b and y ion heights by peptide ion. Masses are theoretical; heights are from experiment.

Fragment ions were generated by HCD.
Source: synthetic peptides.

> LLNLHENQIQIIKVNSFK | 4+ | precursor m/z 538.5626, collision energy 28
147.113; 8 "y1"
227.175; 8 "b2"
418.255; 3 "y7^2+"
474.797; 1 "y8^2+"
481.756; 2 "b8^2+"
495.256; 2 "y4"
538.298; 100 "b9^2+"
566.649; 9 "y14^3+"
594.325; 2 "y5"
604.344; 5 "y15^3+"
642.358; 46 "y16^3+"
680.053; 37 "y17^3+"
715.412; 11 "b12^2+"
716.420; 3 "y12^2+"
722.420; 7 "y6"
780.941; 4 "y13^2+"
834.447; 2 "b7"
835.504; 5 "y7"
849.470; 9 "y14^2+"
948.588; 4 "y8"
962.505; 3 "b8"
1076.646; 2 "y9"
1203.648; 2 "b10"

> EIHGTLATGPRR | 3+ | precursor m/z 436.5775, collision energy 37
175.119; 35 "y1"
243.151; 4 "y4^2+"
329.193; 7 "y6^2+"
380.193; 5 "b3"
385.735; 13 "y7^2+"
436.259; 14 "y8^2+"
464.770; 100 "y9^2+"
485.294; 7 "y4"
533.299; 22 "y10^2+"
586.342; 6 "y5"
657.379; 7 "y6"

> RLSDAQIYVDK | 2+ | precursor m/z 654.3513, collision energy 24
147.113; 42 "y1"
262.140; 80 "y2"
336.177; 6 "b6^2+"
361.208; 39 "y3"
392.719; 25 "b7^2+"
472.251; 44 "b4"
474.251; 27 "b8^2+"
523.785; 9 "b9^2+"
524.271; 42 "y4"
637.356; 7 "y5"
671.347; 38 "b6"
784.431; 87 "b7"
836.451; 40 "y7"
947.495; 76 "b8"
1046.563; 100 "b9"
1161.590; 82 "b10"

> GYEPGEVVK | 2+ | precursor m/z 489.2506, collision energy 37
147.113; 71 "y1"
221.092; 61 "b2"
246.181; 24 "y2"
314.687; 5 "y6^2+"
345.250; 17 "y3"
531.314; 27 "y5"
628.366; 100 "y6"
757.409; 10 "y7"

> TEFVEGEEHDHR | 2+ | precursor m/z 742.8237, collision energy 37
175.119; 19 "y1"
231.098; 89 "b2"
312.178; 100 "y2"
378.166; 25 "b3"
427.205; 5 "y3"
440.189; 4 "y7^2+"
504.710; 3 "y8^2+"
554.244; 4 "y9^2+"
564.264; 11 "y4"
627.779; 2 "y10^2+"
693.306; 12 "y5"
822.349; 4 "y6"
879.370; 35 "y7"
1008.413; 34 "y8"
1107.481; 15 "y9"
1254.550; 9 "y10"

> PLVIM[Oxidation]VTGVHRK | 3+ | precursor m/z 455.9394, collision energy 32
147.113; 33 "y1"
211.144; 100 "b2"
220.640; 7 "y3^2+"
270.174; 7 "y4^2+"
298.685; 12 "y5^2+"
303.214; 16 "y2"
310.213; 39 "b3"
349.209; 21 "y6^2+"
398.743; 9 "y7^2+"
423.297; 35 "b4"
440.273; 69 "y3"
472.261; 57 "y8^2+"
528.803; 61 "y9^2+"
539.341; 11 "y4"
570.332; 35 "b5"
578.337; 82 "y10^2+"
596.363; 94 "y5"
634.879; 40 "y11^2+"
669.400; 9 "b6"
697.410; 84 "y6"
796.479; 35 "y7"
943.514; 17 "y8"

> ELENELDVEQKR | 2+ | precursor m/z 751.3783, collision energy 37
175.119; 52 "y1"
243.134; 38 "b2"
303.214; 15 "y2"
372.177; 8 "b3"
387.709; 3 "y6^2+"
431.272; 35 "y3"
444.251; 5 "y7^2+"
486.219; 7 "b4"
508.772; 3 "y8^2+"
560.315; 43 "y4"
565.794; 5 "y9^2+"
615.262; 6 "b5"
630.315; 4 "y10^2+"
659.383; 95 "y5"
686.857; 1 "y11^2+"
774.410; 100 "y6"
887.495; 74 "y7"
942.441; 1 "b8"
1016.537; 33 "y8"
1130.580; 41 "y9"
1259.623; 27 "y10"
1372.707; 1 "y11"

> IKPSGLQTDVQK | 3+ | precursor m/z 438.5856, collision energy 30
147.113; 100 "y1"
242.150; 6 "b5^2+"
242.186; 16 "b2"
245.137; 10 "y4^2+"
275.171; 28 "y2"
298.692; 8 "b6^2+"
374.240; 26 "y3"
483.293; 32 "b5"
489.267; 31 "y4"
536.785; 30 "y10^2+"
590.314; 89 "y5"
596.377; 14 "b6"
600.833; 17 "y11^2+"
718.373; 31 "y6"
888.479; 20 "y8"
975.511; 12 "y9"

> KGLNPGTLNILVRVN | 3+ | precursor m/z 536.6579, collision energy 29
133.061; 11 "y1"
232.129; 3 "y2"
284.166; 4 "b6^2+"
299.208; 2 "b3"
300.695; 7 "y5^2+"
334.690; 6 "b7^2+"
357.237; 2 "y6^2+"
388.230; 17 "y3"
391.232; 2 "b8^2+"
413.251; 11 "b4"
414.259; 3 "y7^2+"
448.253; 12 "b9^2+"
487.299; 92 "y4"
504.795; 11 "b10^2+"
567.325; 7 "b6"
598.362; 3 "y11^2+"
600.383; 100 "y5"
668.373; 28 "b7"
688.922; 6 "b13^2+"
713.467; 23 "y6"
738.456; 4 "b14^2+"
781.457; 24 "b8"
827.510; 20 "y7"
895.500; 54 "b9"
1008.584; 15 "b10"

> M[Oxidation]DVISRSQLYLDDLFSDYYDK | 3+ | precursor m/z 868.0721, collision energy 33
147.113; 62 "y1"
262.140; 65 "y2"
263.070; 22 "b2"
362.138; 28 "b3"
425.203; 79 "y3"
467.227; 82 "b8^2+"
523.769; 44 "b9^2+"
588.266; 88 "y4"
605.300; 20 "b10^2+"
703.293; 39 "y5"
718.355; 16 "b6"
790.325; 95 "y6"
805.387; 17 "b7"
906.945; 29 "b15^2+"
933.446; 74 "b8"
937.394; 92 "y7"
1046.530; 100 "b9"
1050.478; 34 "y8"
1165.505; 36 "y9"
1209.593; 39 "b10"
1280.532; 81 "y10"
1322.677; 20 "b11"
1393.616; 32 "y11"

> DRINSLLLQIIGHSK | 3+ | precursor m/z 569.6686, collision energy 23
147.113; 12 "y1"
234.145; 11 "y2"
327.700; 9 "y6^2+"
350.193; 10 "b6^2+"
391.730; 23 "y7^2+"
406.735; 39 "b7^2+"
428.225; 52 "y4"
448.272; 31 "y8^2+"
463.277; 40 "b8^2+"
499.262; 5 "b4"
504.814; 10 "y9^2+"
527.306; 38 "b9^2+"
541.309; 94 "y5"
583.848; 36 "b10^2+"
586.294; 23 "b5"
640.390; 10 "b11^2+"
654.393; 73 "y6"
699.378; 57 "b6"
737.430; 23 "b13^2+"
780.946; 6 "b14^2+"
782.452; 66 "y7"
812.462; 100 "b7"
925.547; 28 "b8"
1008.620; 7 "y9"
1053.605; 24 "b9"

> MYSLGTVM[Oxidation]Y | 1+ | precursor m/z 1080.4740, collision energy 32
182.081; 1 "y1"
295.111; 29 "b2"
329.117; 100 "y2"
382.143; 37 "b3"
428.185; 19 "y3"
495.227; 2 "b4"
529.233; 1 "y4"
552.249; 5 "b5"
586.254; 2 "y5"
653.296; 5 "b6"
699.338; 3 "y6"
752.365; 1 "b7"
786.370; 1 "y7"